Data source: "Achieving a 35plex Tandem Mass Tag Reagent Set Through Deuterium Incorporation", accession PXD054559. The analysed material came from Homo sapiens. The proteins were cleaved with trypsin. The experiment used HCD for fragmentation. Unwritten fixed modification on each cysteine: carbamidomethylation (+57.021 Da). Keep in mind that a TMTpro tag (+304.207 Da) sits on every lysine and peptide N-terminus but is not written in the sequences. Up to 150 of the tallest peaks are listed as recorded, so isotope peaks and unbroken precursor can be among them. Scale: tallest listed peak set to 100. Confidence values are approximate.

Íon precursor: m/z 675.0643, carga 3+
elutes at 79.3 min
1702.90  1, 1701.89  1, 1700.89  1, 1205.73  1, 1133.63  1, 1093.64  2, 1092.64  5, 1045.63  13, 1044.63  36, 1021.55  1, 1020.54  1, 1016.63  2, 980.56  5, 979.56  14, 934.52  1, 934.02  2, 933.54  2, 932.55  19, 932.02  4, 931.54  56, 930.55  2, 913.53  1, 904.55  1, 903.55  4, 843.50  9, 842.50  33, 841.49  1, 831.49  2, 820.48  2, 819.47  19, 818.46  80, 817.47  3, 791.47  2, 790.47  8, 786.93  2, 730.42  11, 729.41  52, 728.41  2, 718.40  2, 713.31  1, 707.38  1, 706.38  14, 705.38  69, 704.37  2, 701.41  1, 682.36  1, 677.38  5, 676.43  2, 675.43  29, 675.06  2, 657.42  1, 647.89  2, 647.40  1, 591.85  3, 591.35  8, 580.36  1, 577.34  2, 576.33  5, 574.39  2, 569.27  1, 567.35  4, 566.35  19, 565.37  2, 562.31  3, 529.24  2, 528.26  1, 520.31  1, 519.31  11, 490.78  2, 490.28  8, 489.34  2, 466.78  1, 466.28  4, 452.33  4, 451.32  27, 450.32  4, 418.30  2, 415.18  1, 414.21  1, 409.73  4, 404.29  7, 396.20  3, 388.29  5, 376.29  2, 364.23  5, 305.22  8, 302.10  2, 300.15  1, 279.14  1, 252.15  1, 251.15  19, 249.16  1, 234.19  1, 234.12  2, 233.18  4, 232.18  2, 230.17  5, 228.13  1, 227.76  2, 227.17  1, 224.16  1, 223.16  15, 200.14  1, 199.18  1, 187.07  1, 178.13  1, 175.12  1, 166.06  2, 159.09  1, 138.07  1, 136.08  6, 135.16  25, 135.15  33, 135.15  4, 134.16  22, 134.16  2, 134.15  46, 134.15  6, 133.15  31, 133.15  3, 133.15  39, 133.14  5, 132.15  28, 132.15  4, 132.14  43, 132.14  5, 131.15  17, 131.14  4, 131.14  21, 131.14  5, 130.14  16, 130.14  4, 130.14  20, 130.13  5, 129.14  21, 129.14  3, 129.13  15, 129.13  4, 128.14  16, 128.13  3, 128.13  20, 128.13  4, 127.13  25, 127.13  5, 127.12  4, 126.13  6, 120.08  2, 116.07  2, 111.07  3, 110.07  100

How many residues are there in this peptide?
Length: 12 residues.

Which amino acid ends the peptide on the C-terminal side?
Lysine, i.e. K.

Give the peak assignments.
y1	451.32
y2	566.35
y3	729.41
y4	842.50
y5	979.56
y5(2+)	490.28
y6	1092.64
y7	1205.73
b1	404.29
b2	519.31
b3	576.33
b4	705.38
b5	818.46
b6	931.54
b7	1044.63
b8(2+)	591.35
b9(2+)	647.89
b11(2+)	786.93
b6-H2O	913.53
a1	376.29
a4	677.38
a5	790.47
a6	903.55
a7	1016.63
parent(3+)	675.06
int. GE	187.07
int. II-CO	199.18
int. LH-CO	223.16
int. II	227.17
int. LH	251.15
int. GEI	300.15
int. DGE	302.10
int. ILH	364.23
int. DGEI	415.18
imm. H	110.07
imm. Y	136.08
tag ion	305.22
tag reporter	126.13
tag reporter	127.12
tag reporter	127.13
tag reporter	127.13
tag reporter	128.13
tag reporter	128.13
tag reporter	128.13
tag reporter	128.14
tag reporter	129.13
tag reporter	129.13
tag reporter	129.14
tag reporter	129.14
tag reporter	130.13
tag reporter	130.14
tag reporter	130.14
tag reporter	130.14
tag reporter	131.14
tag reporter	131.14
tag reporter	131.14
tag reporter	131.15
tag reporter	132.14
tag reporter	132.14
tag reporter	132.15
tag reporter	132.15
tag reporter	133.14
tag reporter	133.15
tag reporter	133.15
tag reporter	133.15
tag reporter	134.15
tag reporter	134.15
tag reporter	134.16
tag reporter	134.16
tag reporter	135.15
tag reporter	135.15
tag reporter	135.16
imm. H isotope	111.07
int. LH-CO isotope	224.16
int. LH isotope	252.15
y1 isotope	452.33
y5(2+) isotope	490.78
b2 isotope	520.31
y2 isotope	567.35
b8(2+) isotope	591.85
b4 isotope	706.38
b4 2nd isotope	707.38
y3 isotope	730.42
a5 isotope	791.47
b5 isotope	819.47
y4 isotope	843.50
a6 isotope	904.55
b6 isotope	932.55
y5 isotope	980.56
b7 isotope	1045.63
y6 isotope	1093.64

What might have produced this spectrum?
VDGEIILHLYDK
Chance of being right: 0.99

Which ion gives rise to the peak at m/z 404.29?
m/z 404.29 represents b1, namely the first residue (V), charge 1+.